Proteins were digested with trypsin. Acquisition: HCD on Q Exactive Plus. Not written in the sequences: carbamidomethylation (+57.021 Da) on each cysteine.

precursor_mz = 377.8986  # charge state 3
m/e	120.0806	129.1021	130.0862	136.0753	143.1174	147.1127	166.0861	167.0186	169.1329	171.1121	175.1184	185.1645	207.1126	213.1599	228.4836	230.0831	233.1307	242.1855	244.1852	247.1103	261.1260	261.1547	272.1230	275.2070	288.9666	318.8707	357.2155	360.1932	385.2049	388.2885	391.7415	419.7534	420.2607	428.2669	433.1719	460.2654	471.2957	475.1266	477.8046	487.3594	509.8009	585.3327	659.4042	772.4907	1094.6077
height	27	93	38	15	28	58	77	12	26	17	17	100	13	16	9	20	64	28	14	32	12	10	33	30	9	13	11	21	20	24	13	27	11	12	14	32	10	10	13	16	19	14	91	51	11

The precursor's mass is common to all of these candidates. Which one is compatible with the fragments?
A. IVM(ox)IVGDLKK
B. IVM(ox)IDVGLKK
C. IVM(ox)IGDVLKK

C, which is IVM(ox)IGDVLKK.

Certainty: 99%
What each peak is: 129.1021: y1-H2O | 130.0862: y1-NH3 | 143.1174: IG-CO internal | 147.1127: y1 | 171.1121: IG internal | 185.1645: a2 | 213.1599: b2 | 233.1307: M(ox)I-CO internal | 242.1855: LK internal | 244.1852: y4++ | 247.1103: VM(ox) internal | 261.1260: M(ox)I internal | 272.1230: GDV internal | 275.2070: y2 | 360.1932: b3 | 385.2049: IGDV internal | 388.2885: y3 | 428.2669: y8-CH4SO++ | 433.1719: M(ox)IGD internal | 460.2654: y8++ | 477.8046: y9-CH4SO++ | 487.3594: y4 | 509.8009: y9++ | 659.4042: y6 | 772.4907: y7